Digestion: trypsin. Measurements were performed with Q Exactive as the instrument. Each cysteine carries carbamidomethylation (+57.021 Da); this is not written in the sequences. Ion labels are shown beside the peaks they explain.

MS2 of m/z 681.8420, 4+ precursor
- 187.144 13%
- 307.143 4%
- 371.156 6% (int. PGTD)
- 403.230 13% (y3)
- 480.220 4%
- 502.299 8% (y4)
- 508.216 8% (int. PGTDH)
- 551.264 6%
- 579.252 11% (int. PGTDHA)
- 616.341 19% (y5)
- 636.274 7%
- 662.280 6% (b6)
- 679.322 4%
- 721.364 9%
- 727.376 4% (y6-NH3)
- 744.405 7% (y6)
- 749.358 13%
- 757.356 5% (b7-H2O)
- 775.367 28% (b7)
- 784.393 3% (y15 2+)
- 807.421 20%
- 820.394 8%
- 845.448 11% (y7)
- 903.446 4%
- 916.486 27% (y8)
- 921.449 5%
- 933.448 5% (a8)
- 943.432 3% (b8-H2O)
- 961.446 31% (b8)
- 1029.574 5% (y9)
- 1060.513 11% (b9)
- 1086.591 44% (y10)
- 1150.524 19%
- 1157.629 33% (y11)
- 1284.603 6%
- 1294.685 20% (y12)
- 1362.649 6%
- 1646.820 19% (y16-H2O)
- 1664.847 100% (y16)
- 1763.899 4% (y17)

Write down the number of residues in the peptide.
Peptide length = 25 residues.

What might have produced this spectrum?
1) MKGDETLWVPGTDHAGIATQNVVER [confident]

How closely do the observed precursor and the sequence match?
The mass error is +1.9 ppm, as the calculated m/z is 681.8407.

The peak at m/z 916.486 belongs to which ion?
The signal at m/z 916.486 is annotated y8: the last 8 residues (ATQNVVER), charge 1+.

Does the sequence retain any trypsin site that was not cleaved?
1, C-terminal to K2.